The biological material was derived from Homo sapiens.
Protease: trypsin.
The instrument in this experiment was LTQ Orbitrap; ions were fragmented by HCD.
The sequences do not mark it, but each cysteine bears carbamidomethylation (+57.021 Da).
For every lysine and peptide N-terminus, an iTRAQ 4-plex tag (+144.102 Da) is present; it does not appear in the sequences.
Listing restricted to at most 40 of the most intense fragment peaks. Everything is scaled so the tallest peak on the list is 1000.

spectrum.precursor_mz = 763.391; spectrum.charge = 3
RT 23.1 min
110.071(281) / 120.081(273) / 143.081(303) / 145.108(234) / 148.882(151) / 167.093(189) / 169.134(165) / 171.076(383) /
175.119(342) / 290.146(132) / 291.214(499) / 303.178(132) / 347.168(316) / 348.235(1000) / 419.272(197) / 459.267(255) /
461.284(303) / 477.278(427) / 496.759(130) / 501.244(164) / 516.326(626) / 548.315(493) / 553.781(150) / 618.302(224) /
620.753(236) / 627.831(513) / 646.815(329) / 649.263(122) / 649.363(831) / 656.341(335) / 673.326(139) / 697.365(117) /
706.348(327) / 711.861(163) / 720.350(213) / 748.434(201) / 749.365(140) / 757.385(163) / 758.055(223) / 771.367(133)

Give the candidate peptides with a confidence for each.
* SEETKENEGFTVTAEGK: secure, 99%

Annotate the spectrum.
[(348.235, "y2"), (649.363, "y5"), (291.214, "y1"), (548.315, "y4"), (477.278, "y3"), (646.815, "b9^2+"), (120.081, "immonium F"), (459.267, "y3-H2O"), (145.108, "whole tag"), (618.302, "b8^2+"), (720.350, "b10^2+"), (748.434, "y6"), (757.385, "p-H2O^3+"), (553.781, "b7^2+"), (496.759, "b6^2+")]

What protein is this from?
Complement C3 (C3, P01024), residues 1321 to 1337.

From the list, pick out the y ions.
y1, y2, y3, y4, y5 and y6.